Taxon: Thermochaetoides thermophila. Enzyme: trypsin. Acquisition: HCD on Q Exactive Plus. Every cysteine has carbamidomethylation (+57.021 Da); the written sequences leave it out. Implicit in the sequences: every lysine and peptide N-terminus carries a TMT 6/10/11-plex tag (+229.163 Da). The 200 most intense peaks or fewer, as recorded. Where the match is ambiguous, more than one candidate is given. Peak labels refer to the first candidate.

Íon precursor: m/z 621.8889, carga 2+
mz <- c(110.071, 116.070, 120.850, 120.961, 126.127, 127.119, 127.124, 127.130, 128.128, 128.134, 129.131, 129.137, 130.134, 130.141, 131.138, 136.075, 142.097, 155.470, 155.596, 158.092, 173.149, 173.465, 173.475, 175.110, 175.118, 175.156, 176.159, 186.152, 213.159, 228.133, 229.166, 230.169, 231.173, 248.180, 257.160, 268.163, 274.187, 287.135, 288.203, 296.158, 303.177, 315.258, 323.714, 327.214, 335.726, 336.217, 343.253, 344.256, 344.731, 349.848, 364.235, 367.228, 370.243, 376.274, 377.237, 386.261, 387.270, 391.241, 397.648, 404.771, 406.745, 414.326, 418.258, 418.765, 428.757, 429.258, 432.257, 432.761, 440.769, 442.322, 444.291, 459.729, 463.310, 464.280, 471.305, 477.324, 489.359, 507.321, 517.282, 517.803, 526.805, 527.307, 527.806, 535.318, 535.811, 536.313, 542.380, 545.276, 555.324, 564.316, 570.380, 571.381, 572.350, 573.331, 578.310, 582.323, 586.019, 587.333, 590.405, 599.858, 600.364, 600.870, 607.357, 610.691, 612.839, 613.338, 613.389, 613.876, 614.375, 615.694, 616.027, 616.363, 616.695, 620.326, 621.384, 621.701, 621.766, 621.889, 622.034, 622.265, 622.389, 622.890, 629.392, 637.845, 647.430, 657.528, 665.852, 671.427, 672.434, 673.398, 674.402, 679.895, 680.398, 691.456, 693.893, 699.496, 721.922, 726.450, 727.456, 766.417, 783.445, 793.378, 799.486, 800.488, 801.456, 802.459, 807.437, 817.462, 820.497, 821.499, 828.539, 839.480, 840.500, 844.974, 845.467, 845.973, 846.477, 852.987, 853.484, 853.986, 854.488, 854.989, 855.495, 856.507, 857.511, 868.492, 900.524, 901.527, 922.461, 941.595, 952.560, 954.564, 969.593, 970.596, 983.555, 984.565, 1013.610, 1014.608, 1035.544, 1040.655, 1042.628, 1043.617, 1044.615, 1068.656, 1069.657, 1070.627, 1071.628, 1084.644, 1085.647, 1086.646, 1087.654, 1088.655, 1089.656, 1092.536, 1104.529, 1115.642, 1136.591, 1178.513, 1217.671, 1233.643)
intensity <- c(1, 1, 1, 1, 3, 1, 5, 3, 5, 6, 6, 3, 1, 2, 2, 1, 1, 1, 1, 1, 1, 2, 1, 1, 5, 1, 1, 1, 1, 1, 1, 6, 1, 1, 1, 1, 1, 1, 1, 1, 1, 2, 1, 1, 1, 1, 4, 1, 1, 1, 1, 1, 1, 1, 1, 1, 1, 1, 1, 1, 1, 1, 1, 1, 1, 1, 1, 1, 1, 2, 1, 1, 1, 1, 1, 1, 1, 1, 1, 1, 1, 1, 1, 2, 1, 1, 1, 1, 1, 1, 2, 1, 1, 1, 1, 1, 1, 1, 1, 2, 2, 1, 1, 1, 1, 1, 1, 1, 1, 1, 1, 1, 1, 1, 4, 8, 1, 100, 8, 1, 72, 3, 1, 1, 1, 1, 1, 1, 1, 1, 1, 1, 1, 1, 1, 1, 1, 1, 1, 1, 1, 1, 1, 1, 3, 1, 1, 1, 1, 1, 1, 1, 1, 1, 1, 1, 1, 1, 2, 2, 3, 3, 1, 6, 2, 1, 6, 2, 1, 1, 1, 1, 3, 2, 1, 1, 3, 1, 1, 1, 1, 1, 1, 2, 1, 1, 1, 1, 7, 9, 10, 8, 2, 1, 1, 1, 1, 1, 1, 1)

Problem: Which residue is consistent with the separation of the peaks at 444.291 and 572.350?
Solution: Between the peaks lies a gap of 128.059, matching glutamine (Q), for which the residue mass is 128.059.

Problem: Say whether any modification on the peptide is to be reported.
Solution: No reportable modification.

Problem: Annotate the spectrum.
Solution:
ion	m/z
tag reporter	126.13
tag reporter	127.12
tag reporter	127.12
tag reporter	127.13
tag reporter	128.13
tag reporter	128.13
tag reporter	129.13
tag reporter	129.14
tag reporter	130.13
tag reporter	130.14
tag reporter	131.14
y1-NH3	158.09
y1	175.12
tag ion	230.17
tag ion iso1	231.17
y2-NH3	257.16
y2	274.19
internal TQG	287.14
a1	315.26
b1	343.25
b1 iso1	344.26
y3-NH3	370.24
y3	387.27
a2	414.33
b2	442.32
y4	444.29
a3	542.38
y5-NH3	555.32
b3	570.38
b3 iso1	571.38
y5	572.35
precursor^2	621.89
precursor^2 iso1	622.39
precursor^2 iso2	622.89
b4	671.43
b4 iso1	672.43
y6	673.40
y6 iso1	674.40
y7-H2O	783.45
b5	799.49
b5 iso1	800.49
y7	801.46
y7 iso1	802.46
b6-NH3	839.48
b6	856.51
b6 iso1	857.51
y8	900.52
y8 iso1	901.53
a7	941.60
b7-NH3	952.56
b7	969.59
b7 iso1	970.60
b8	1068.66
b8 iso1	1069.66

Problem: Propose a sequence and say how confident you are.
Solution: LVQTQGIVR
How sure: firm

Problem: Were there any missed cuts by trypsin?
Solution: Zero missed sites.

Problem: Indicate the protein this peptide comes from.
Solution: Kinesin-like protein (CTHT_0034320, G0S663, Chaetomium thermophilum), residues 616 to 624.

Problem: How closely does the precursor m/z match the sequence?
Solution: The calculated value is m/z 621.8902, and the resulting error is -2.1 ppm.